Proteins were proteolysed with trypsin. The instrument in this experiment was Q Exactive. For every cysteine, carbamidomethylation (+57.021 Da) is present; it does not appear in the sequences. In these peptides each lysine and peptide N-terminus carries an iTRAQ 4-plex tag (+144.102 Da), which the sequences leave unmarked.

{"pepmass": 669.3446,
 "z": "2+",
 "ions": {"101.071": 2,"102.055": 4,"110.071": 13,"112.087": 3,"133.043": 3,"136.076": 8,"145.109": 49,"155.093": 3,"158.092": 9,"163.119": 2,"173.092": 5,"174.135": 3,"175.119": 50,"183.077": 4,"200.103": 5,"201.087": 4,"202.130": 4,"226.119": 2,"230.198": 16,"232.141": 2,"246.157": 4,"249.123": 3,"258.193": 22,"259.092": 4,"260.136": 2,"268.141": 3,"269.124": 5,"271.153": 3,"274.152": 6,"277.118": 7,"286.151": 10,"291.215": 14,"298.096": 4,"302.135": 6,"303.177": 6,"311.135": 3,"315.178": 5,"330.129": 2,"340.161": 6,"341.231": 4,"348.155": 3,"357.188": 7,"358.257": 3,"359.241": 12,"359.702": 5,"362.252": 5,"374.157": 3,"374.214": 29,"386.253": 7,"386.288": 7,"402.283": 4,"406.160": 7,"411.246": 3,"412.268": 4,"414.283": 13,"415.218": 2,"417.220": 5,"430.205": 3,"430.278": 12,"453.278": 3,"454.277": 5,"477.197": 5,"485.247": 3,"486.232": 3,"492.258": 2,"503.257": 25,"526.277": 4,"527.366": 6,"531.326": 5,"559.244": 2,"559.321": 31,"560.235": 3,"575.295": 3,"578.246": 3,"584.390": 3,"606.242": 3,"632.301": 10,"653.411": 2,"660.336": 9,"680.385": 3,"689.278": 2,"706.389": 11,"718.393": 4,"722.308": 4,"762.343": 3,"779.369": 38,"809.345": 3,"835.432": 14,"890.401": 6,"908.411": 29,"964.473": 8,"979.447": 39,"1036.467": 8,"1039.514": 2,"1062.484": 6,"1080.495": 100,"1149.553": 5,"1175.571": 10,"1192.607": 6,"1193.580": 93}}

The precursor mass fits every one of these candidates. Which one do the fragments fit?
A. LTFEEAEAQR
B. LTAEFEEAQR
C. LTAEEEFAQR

B (LTAEFEEAQR). Ion matches (b and y): 10 for A, 16 for B and 12 for C.

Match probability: 99%
Marked peaks: {"175.119": "y1", "303.177": "y2", "374.214": "y3", "503.257": "y4", "632.301": "y5", "779.369": "y6", "908.411": "y7", "979.447": "y8", "1080.495": "y9", "258.193": "b1", "359.241": "b2", "430.278": "b3", "559.321": "b4", "706.389": "b5", "835.432": "b6", "964.473": "b7", "158.092": "y1-NH3", "286.151": "y2-NH3", "357.188": "y3-NH3", "485.247": "y4-H2O", "486.232": "y4-NH3", "762.343": "y6-NH3", "890.401": "y7-H2O", "1062.484": "y9-H2O", "341.231": "b2-H2O", "412.268": "b3-H2O", "230.198": "a1", "402.283": "a3", "531.326": "a4", "660.336": "parent-H2O^2", "173.092": "int. TA", "183.077": "int. AE-H2O", "200.103": "int. AQ", "201.087": "int. AE", "249.123": "int. EF-CO", "259.092": "int. EE", "277.118": "int. EF", "302.135": "int. TAE", "330.129": "int. EEA", "348.155": "int. AEF", "406.160": "int. EFE", "477.197": "int. AEFE", "101.071": "immonium Q", "102.055": "immonium E", "112.087": "immonium R-NH3", "145.109": "intact tag"}